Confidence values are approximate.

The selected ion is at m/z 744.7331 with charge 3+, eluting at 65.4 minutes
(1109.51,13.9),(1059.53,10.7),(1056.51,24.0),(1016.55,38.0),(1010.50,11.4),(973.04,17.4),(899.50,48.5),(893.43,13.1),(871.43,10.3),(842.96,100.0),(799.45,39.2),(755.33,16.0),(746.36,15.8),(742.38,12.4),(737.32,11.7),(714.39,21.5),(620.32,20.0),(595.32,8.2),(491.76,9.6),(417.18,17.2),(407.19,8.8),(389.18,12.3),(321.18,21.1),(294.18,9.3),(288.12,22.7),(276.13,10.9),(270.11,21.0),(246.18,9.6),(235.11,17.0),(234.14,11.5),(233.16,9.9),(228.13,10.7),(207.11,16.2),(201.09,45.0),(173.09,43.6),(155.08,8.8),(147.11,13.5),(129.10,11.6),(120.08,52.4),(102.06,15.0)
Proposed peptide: AESFISGIIVRPINDGLESSK
Probability correct: 99%
Mods: none; Precursor mass error: -1.0 ppm; Bond coverage: 11 of 20; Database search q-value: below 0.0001; From protein: Uncharacterized protein LOC116306451 (LOC116306451, A0A6P8J2T4); Position in protein: 181-201; Measured neutral mass: 2231.177 Da
Peaks accounted for: immonium E at 102.06, immonium F at 120.08, y1-H2O at 129.10, y1 at 147.11, a2 at 173.09, b2 at 201.09, int(SF-CO) at 207.11, int(IN) at 228.13, y2 at 234.14, int(SF) at 235.11, b3-H2O at 270.11, b3 at 288.12, y3 at 321.18, b4-H2O at 417.18, y6 at 620.32, y13 2+ at 714.39, y15 2+ at 799.45, y16 2+ at 842.96, y17 2+ at 899.50, y18 2+ at 973.04, y19 2+ at 1016.55, y10 at 1059.53

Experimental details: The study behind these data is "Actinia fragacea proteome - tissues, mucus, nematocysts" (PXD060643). The material is from Actinia fragacea. Conditions of this sample: material: nematocysts; extract: SDT buffer protein extract, trypsin digest. Digestion was done with trypsin. Analysis was carried out on Q Exactive HF.